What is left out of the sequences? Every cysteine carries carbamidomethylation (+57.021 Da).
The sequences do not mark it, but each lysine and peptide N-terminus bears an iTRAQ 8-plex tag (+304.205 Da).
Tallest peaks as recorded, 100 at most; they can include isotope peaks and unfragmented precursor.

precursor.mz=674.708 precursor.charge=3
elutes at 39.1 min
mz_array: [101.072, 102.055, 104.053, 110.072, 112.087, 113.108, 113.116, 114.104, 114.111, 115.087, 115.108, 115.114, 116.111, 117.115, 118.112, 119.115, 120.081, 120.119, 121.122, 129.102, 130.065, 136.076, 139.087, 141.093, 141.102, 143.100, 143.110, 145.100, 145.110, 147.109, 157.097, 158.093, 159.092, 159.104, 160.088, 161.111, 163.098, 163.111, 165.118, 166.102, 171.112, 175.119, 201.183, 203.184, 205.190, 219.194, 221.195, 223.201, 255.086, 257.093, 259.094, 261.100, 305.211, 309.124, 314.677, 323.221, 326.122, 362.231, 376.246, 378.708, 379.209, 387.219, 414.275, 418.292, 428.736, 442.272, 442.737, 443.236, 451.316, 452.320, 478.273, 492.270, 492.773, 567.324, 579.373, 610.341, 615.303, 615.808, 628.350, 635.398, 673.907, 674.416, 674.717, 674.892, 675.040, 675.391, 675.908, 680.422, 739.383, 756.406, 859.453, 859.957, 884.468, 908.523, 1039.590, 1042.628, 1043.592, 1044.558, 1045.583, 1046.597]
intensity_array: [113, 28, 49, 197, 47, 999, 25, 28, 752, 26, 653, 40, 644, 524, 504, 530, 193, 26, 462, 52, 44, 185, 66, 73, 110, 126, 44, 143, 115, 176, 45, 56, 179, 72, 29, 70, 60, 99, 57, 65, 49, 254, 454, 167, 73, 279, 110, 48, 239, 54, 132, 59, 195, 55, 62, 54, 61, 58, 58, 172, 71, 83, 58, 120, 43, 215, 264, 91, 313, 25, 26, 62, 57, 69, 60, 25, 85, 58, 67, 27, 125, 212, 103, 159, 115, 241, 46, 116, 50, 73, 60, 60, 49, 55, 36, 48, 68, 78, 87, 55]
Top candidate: HWQQVMDITQK [99%]
Calculated mass: 2021.0978 Da | Intensity explained: 57% | Backbone bonds with an ion: 10 of 10 | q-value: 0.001 | Stretches of unproven order: none
Peak assignments: y1 +K (451.316), y2 +Q (579.373), y3 +T (680.422), y5 +DI (908.523), y6 +M (1039.590), b1 +H (442.272), b2 +W (628.350), b2 2+ (314.677), b3 +Q (756.406), b3 2+ (378.708), b4 +Q (884.468), b4 2+ (442.737), b5 2+ +V (492.270), b7 2+ +MD (615.303), b2-H2O (610.341), b3-NH3 (739.383), a1 (414.275), immonium Q (101.072), immonium M (104.053), immonium H (110.072), immonium W (159.092), tag ion (305.211), reporter (113.108), reporter (113.116), reporter (114.104), reporter (114.111), reporter (115.108), reporter (115.114), reporter (116.111), reporter (117.115), reporter (118.112), reporter (119.115), reporter (120.119), reporter (121.122), b3 2+ iso1 (379.209), b4 2+ iso1 (443.236), y1 iso1 (452.320), b5 2+ iso1 (492.773), b7 2+ iso1 (615.808)

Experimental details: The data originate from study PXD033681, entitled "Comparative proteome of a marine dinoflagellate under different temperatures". The material is from Prorocentrum donghaiense. The sample: material: cells; medium: K medium in filtered seawater (30 psu); itraq mix: 19, 22, 25 and 28 °C, two biological replicates each. Proteins were subjected to digestion with trypsin. Instrument: Q Exactive; fragmentation: HCD.